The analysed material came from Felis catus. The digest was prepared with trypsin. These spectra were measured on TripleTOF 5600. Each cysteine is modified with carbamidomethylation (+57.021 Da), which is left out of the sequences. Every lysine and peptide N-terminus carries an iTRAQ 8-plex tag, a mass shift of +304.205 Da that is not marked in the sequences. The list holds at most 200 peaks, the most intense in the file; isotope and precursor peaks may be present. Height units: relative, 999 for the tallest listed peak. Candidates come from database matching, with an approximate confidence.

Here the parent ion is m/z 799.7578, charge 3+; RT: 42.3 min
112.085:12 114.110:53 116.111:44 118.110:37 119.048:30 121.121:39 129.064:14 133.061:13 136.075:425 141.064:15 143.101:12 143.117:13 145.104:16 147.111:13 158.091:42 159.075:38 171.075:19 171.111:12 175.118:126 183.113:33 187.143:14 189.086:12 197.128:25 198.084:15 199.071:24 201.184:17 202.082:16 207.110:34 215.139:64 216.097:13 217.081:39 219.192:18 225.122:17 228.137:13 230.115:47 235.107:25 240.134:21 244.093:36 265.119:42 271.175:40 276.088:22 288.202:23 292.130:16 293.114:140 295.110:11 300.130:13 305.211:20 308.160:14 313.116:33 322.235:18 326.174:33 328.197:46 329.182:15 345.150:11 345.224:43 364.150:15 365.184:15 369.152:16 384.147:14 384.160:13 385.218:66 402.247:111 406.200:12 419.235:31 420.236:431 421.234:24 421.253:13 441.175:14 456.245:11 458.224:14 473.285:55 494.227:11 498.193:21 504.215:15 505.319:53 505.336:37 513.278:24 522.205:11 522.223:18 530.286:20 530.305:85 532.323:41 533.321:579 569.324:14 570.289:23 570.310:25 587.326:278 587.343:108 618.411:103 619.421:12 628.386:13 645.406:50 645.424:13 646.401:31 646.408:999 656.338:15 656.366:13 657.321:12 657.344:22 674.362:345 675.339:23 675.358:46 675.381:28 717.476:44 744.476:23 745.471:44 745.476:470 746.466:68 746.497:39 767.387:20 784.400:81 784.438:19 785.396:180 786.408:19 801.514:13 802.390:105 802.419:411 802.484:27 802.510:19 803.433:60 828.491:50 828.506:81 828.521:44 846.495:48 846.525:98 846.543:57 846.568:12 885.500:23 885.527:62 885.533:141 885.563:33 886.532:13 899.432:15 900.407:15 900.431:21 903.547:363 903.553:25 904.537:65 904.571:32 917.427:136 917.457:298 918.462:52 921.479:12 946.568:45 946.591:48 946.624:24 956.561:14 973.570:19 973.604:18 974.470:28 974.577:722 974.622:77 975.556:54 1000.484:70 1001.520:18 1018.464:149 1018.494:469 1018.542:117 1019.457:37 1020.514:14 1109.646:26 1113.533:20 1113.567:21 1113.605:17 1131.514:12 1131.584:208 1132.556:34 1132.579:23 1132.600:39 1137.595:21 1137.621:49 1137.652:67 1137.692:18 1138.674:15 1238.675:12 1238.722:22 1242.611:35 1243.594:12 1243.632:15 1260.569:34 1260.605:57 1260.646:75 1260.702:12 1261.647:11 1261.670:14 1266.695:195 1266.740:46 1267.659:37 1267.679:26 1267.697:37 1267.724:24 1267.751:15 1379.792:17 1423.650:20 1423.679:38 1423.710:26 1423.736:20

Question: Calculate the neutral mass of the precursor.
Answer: That works out to 2396.252 Da: (m/z − 1.00728) × 3.

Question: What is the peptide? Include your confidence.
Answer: DLLVTGAYEITDQSGGAGGLR
Estimated confidence: very high

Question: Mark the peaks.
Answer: 646.408 b3, 974.577 b7, 533.321 b2, 745.476 b4, 1018.494 y11, 420.236 b1, 136.075 immonium Y, 802.419 y9, 903.547 b6, 674.362 y8, 917.457 y10, 587.326 y7, 1131.584 y12, 1266.695 b9, 785.396 y9-NH3, 885.533 b6-H2O, 293.114 int(YE), 175.118 y1, 402.247 y4, 618.411 a3, 846.525 b5, 530.305 y6, 828.506 b5-H2O, 784.400 y9-H2O, 1000.484 y11-H2O, 1137.652 b8, 385.218 y4-NH3, 215.139 int(IT), 1260.605 y13, 473.285 y5, 114.110 reporter, 918.462 y10 M+1, 946.591 a7, 230.115 int(TGA), 328.197 y3-NH3, 116.111 reporter, 345.224 y3, 158.091 y1-NH3, 265.119 int(YE-CO), 271.175 y2-NH3, 217.081 int(TD), 121.121 reporter, 159.075 int(TG), 1423.679 y14, 118.110 reporter, 505.336 a2, 244.093 int(DQ), 1242.611 y13-H2O, 1109.646 a8, 197.128 int(IT-H2O), 235.107 int(AY), 570.310 y7-NH3, 199.071 int(TD-H2O), 513.278 y6-NH3, 288.202 y2, 1132.579 y12 M+1, 657.344 y8-NH3, 1113.567 y12-H2O, 305.211 cleaved tag, 1379.792 b10, 202.082 int(SGG), 292.130 int(GAY), 141.064 int(TG-H2O), 329.182 int(VTGA), 900.407 y10-NH3, 364.150 int(AYE), 656.338 y8-H2O, 899.432 y10-H2O, 187.143 int(IT-CO), 956.561 b7-H2O, 458.224 int(ITDQ), 143.117 int(GL-CO), 886.532 b6-H2O M+1, 628.386 b3-H2O, 216.097 int(QS), 228.137 int(GGL), 406.200 int(YEI), 189.086 int(TD-CO), 1243.594 y13-NH3, 171.111 int(GL)

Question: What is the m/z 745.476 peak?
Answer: That's b4 at m/z 745.476, in other words the first 4 residues (DLLV), charge 1+.

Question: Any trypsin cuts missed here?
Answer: It has none.

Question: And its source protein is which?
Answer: GOLD domain-containing protein (TMED10, A0ABI7YFN7), residues 51 to 71.